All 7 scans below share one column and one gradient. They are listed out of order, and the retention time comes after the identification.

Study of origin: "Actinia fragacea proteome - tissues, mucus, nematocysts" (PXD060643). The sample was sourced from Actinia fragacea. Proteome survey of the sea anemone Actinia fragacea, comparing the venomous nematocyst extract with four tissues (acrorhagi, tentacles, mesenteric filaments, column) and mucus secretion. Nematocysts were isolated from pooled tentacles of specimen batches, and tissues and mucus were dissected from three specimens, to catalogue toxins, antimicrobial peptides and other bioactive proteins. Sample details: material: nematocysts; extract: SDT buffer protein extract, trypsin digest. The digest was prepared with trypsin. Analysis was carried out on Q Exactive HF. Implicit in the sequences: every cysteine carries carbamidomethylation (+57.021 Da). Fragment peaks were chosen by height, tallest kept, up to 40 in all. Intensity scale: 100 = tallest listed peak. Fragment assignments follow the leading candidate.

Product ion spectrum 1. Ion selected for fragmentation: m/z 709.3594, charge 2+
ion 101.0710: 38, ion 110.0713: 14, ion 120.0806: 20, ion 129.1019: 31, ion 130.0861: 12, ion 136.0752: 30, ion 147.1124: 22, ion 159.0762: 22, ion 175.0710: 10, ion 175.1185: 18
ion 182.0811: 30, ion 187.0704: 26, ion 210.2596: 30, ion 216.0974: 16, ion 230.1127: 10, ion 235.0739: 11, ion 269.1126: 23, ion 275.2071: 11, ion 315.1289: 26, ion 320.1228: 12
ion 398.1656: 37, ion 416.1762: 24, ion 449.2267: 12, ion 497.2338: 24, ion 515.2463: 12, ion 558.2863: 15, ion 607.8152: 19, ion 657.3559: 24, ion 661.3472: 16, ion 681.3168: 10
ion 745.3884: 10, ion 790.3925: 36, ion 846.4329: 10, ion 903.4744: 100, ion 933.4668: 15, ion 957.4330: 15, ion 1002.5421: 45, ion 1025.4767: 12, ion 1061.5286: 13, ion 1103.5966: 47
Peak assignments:
- y7, 903.4744
- y9, 1103.5966
- y8, 1002.5421
- imm(Q), 101.0710
- b4-H2O, 398.1656
- y6, 790.3925
- y1-H2O, 129.1019
- b3, 315.1289
- b2, 187.0704
- b4, 416.1762
- b5-H2O, 497.2338
- y1, 147.1124
- a2, 159.0762
- y10-NH3++, 607.8152
- y5, 661.3472
- y1-NH3, 130.0861
- b5, 515.2463
- y2, 275.2071
- internal QT, 230.1127
Best candidate: DAQTVIEEQEKK 0.99
RT: 23.1 min

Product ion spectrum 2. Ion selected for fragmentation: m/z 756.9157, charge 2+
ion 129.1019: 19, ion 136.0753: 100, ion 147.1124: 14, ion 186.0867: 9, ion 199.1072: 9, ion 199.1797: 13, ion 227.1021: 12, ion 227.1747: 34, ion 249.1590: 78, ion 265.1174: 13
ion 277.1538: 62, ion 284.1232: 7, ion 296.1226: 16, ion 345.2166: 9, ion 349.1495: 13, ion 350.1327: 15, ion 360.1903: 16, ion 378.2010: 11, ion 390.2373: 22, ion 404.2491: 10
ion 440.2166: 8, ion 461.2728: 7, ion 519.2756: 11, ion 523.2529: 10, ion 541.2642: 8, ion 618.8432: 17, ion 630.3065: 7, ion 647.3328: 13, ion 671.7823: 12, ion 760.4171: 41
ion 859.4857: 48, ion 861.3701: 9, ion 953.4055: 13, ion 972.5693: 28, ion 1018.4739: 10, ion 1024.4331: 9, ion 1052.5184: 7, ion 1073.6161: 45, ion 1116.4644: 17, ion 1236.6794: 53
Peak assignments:
- imm(Y), 136.0753
- a2, 249.1590
- b2, 277.1538
- y10, 1236.6794
- y7, 859.4857
- y9, 1073.6161
- y6, 760.4171
- y8, 972.5693
- y1-H2O, 129.1019
- y10++, 618.8432
- internal LYT-H2O, 360.1903
- y1, 147.1124
- y5, 647.3328
- internal YT, 265.1174
- y4, 519.2756
- internal LYT, 378.2010
- b4-H2O, 523.2529
- y3, 404.2491
- b3, 440.2166
- b4, 541.2642
- y5-NH3, 630.3065
Best candidate: YLYTLVIQDKEK 0.99
RT: 45.7 min

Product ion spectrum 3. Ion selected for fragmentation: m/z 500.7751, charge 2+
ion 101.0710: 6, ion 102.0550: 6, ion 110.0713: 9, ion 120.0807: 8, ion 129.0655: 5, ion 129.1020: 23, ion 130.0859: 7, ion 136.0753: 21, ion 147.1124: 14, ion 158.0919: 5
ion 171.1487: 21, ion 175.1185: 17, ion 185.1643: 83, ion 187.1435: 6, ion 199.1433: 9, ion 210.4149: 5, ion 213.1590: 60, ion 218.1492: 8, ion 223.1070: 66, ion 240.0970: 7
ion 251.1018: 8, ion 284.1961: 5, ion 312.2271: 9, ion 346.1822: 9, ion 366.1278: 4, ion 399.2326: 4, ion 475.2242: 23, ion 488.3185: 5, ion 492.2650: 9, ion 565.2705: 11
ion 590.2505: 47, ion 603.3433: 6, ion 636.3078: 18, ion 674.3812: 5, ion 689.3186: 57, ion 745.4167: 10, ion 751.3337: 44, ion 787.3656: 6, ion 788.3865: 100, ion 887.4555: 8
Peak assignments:
- y7, 788.3865
- a2, 185.1643
- b2, 213.1590
- y6, 689.3186
- y5, 590.2505
- y4, 475.2242
- internal VV-CO, 171.1487
- y1, 175.1185
- y3, 346.1822
- p-NH3++, 492.2650
- b3, 312.2271
- internal VV, 199.1433
- y8, 887.4555
- imm(E), 102.0550
- y1-NH3, 158.0919
Best candidate: LVVVDENGR 0.99
RT: 24.4 min

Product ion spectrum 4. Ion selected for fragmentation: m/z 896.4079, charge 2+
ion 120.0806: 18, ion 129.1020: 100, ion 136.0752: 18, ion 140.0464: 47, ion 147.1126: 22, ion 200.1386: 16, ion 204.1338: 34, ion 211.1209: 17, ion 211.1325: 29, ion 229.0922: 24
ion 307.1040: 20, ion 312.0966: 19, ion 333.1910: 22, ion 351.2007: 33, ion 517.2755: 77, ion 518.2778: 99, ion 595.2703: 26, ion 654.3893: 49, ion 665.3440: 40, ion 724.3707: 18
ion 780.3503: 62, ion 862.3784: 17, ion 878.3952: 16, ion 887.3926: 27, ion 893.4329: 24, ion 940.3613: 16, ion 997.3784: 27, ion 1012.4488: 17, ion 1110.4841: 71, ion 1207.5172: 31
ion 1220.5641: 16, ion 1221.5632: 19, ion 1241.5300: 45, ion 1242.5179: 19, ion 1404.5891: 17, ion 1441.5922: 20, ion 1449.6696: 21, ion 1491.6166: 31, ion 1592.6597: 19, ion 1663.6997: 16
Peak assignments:
- y1-H2O, 129.1020
- y10, 1110.4841
- y7, 780.3503
- y11, 1241.5300
- y2, 204.1338
- y3, 351.2007
- y13, 1491.6166
- p-H2O++, 887.3926
- y5, 595.2703
- y8, 893.4329
- y3-H2O, 333.1910
- y1, 147.1126
- b13, 1441.5922
- y14, 1592.6597
- imm(F), 120.0806
- imm(Y), 136.0752
- b9, 1012.4488
- y12, 1404.5891
- b2, 200.1386
- y15, 1663.6997
Best candidate: KATSYMGCIGQDEFGK 0.99
RT: 39.1 min

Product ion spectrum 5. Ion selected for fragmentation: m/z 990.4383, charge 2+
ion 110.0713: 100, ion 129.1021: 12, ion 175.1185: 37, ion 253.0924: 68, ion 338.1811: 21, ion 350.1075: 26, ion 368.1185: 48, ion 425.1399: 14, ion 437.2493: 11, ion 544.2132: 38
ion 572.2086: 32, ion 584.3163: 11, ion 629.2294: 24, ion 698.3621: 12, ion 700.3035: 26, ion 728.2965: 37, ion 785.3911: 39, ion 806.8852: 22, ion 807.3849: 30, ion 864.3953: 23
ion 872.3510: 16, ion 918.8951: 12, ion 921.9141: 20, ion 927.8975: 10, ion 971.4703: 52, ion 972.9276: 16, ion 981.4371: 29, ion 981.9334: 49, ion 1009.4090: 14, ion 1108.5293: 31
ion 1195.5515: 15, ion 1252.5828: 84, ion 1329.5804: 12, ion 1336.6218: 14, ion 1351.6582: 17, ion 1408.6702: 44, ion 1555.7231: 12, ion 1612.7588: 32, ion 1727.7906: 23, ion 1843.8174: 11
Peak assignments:
- imm(H), 110.0713
- y10, 1252.5828
- b2, 253.0924
- y7, 971.4703
- p-NH3++, 981.9334
- b3, 368.1185
- y12, 1408.6702
- y6, 785.3911
- a5, 544.2132
- b7, 728.2965
- y1, 175.1185
- y14, 1612.7588
- b5, 572.2086
- y8, 1108.5293
- y14++ 13C, 807.3849
- p-H2O++, 981.4371
- a7, 700.3035
- b3-H2O, 350.1075
- b6, 629.2294
- y15++, 864.3953
- y15, 1727.7906
- y14++, 806.8852
- y2, 338.1811
- y16++, 921.9141
- y11, 1351.6582
- b9, 872.3510
- y9, 1195.5515
- b10, 1009.4090
- b4, 425.1399
- y5, 698.3621
- y3, 437.2493
- y4, 584.3163
Best candidate: HDDGFGVGSHWSNFVYR 0.99
RT: 53.2 min

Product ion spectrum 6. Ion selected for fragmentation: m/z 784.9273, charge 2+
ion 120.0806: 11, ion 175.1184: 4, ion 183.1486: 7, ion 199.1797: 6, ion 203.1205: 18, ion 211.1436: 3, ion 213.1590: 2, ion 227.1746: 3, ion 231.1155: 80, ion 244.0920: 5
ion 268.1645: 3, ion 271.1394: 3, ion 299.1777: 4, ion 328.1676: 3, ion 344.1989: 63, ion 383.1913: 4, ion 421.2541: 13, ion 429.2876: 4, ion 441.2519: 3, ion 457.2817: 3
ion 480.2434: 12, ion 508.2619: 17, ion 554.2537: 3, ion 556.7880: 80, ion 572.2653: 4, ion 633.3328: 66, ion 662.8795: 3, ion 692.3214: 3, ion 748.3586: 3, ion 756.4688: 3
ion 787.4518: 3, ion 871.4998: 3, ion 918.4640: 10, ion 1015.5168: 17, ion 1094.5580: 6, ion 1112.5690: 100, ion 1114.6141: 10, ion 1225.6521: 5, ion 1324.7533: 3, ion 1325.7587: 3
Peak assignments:
- y10, 1112.5690
- y10++, 556.7880
- b2, 231.1155
- y5, 633.3328
- b3, 344.1989
- a2, 203.1205
- y9++, 508.2619
- y9, 1015.5168
- y3, 421.2541
- internal PPGLD, 480.2434
- imm(F), 120.0806
- y8, 918.4640
- internal IP-CO, 183.1486
- y10-H2O, 1094.5580
- internal II-CO, 199.1797
- y11, 1225.6521
- y1, 175.1184
- internal PGLD, 383.1913
- a4, 429.2876
- b4, 457.2817
- internal IP, 211.1436
- y6, 748.3586
- internal PGL, 268.1645
- internal II, 227.1746
- internal VI, 213.1590
Best candidate: MVIIPPGLDPDVFR 0.99
RT: 75.4 min

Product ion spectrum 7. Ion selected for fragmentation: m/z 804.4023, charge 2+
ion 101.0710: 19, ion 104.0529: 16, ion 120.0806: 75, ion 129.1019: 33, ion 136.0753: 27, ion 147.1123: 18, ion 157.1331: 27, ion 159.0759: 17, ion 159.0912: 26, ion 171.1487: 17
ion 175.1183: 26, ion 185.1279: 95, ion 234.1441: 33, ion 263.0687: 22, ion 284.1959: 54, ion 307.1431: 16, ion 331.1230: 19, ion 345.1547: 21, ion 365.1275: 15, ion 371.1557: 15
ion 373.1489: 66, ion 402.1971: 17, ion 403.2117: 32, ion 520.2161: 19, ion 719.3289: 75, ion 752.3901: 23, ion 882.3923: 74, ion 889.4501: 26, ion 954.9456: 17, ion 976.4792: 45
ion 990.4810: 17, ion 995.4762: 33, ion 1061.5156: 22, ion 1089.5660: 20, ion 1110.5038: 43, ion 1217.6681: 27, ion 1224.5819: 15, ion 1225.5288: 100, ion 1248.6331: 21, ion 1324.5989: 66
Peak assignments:
- y10, 1225.5288
- b2, 185.1279
- y6, 719.3289
- y7, 882.3923
- y11, 1324.5989
- b3, 284.1959
- y9, 1110.5038
- y8, 995.4762
- y3, 403.2117
- imm(Y), 136.0753
- a2, 157.1331
- y1, 175.1183
- imm(Q), 101.0710
- imm(M), 104.0529
Best candidate: LAVVDDLYGMQPMR 0.99
RT: 66.6 min